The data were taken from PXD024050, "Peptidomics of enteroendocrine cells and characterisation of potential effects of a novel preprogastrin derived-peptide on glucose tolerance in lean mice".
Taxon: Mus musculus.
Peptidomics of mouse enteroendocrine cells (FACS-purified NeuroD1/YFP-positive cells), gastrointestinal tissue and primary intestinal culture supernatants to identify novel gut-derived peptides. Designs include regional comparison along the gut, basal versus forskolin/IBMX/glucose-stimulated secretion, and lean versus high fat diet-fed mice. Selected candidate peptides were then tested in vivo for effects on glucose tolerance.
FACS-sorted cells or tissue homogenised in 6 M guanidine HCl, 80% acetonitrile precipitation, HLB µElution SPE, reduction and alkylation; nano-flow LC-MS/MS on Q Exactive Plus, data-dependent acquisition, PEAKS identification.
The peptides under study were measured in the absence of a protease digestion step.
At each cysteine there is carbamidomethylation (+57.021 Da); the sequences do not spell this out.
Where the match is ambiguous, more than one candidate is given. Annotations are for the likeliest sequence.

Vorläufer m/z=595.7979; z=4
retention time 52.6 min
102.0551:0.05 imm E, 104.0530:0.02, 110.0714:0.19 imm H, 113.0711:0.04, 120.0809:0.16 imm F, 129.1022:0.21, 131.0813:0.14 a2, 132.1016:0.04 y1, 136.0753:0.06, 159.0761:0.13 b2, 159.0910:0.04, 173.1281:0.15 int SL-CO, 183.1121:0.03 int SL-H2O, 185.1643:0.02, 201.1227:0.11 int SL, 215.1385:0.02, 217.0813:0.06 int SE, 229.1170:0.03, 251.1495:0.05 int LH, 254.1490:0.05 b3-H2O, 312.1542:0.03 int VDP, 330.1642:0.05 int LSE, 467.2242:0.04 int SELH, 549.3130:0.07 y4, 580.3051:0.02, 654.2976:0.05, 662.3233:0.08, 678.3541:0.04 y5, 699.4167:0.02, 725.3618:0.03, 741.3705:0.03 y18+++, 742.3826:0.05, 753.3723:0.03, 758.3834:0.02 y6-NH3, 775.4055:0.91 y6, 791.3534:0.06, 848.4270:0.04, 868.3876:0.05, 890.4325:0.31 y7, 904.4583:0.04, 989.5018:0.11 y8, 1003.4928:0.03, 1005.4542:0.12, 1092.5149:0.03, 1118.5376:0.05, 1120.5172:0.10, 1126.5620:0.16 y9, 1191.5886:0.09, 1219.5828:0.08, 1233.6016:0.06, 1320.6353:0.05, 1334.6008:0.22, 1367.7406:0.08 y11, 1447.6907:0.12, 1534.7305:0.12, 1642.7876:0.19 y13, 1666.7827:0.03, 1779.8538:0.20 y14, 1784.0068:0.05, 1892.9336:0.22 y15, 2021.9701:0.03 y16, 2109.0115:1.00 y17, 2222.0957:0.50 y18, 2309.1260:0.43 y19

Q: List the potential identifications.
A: {"ASLSELHCDKLHVDPENFRL": "99%"}

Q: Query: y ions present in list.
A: y1, y4, y5, y6, y7, y8, y9, y11, y13, y14, y15, y16, y17, y18 and y19.